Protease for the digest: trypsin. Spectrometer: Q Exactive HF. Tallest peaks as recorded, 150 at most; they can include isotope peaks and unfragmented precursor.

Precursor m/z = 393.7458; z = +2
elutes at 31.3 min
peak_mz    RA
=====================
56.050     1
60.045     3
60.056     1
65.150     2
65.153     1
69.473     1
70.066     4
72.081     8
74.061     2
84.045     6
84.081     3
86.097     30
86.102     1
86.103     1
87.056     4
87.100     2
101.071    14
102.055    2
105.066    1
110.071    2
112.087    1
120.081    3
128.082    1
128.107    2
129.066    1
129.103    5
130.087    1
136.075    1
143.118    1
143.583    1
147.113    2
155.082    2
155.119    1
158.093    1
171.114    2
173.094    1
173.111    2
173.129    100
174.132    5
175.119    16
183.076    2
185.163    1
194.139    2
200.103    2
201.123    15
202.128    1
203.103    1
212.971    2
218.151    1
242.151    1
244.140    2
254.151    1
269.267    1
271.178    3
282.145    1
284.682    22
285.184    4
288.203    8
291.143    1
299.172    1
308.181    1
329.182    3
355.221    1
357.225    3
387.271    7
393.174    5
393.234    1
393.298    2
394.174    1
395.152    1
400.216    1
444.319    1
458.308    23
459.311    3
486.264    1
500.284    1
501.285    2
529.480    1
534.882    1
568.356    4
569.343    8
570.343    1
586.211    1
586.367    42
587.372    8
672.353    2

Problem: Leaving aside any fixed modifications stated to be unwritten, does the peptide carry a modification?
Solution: No modification to report.

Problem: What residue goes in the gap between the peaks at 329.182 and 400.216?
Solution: The gap equals 71.034 and corresponds to alanine (A), which has a residue mass of 71.037.

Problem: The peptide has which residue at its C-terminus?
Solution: R, arginine.

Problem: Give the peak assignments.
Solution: y1 at 175.12, y2 at 288.20, y3 at 387.27, y4 at 458.31, y5 at 586.37, b2 at 201.12, b3 at 329.18, b4 at 400.22, y1-17 at 158.09, y2-17 at 271.18, y5-17 at 569.34, a1 at 60.05, a2 at 173.13, internal AV-28 at 143.12, internal AV at 171.11, internal QA at 200.10, internal IQ at 242.15, internal QAV at 299.17, immonium V at 72.08, immonium Q-17 at 84.05, immonium L/I at 86.10, immonium Q at 101.07, immonium R-17 at 112.09, a2 iso1 at 174.13, b2 iso1 at 202.13, y4 iso1 at 459.31, y5-17 iso1 at 570.34, y5 iso1 at 587.37

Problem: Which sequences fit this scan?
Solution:
1. SIQAVLR (secure, 99%)

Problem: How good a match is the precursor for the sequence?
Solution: Calc. m/z 393.7452, error +1.4 ppm.

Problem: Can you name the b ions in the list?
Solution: b2, b3 and b4.